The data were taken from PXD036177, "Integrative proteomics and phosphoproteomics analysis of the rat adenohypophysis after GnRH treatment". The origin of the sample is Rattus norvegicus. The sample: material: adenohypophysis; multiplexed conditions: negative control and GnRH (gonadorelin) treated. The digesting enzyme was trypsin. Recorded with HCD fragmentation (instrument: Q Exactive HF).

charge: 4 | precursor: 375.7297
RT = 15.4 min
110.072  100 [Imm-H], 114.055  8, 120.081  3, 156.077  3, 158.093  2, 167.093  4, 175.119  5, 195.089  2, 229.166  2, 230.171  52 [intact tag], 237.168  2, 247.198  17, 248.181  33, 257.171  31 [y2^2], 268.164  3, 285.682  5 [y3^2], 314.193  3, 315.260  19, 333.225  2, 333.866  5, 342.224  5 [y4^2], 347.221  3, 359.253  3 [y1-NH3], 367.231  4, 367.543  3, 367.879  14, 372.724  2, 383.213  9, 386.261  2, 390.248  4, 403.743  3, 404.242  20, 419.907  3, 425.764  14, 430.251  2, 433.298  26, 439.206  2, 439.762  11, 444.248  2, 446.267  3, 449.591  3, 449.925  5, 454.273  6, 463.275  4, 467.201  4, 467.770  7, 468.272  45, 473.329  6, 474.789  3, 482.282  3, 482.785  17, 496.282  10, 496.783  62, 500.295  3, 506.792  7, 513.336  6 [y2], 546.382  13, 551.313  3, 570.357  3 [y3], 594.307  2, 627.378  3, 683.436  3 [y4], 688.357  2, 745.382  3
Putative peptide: (+229.16)-MRGSRLGHK(+229.16)
Match probability: 80%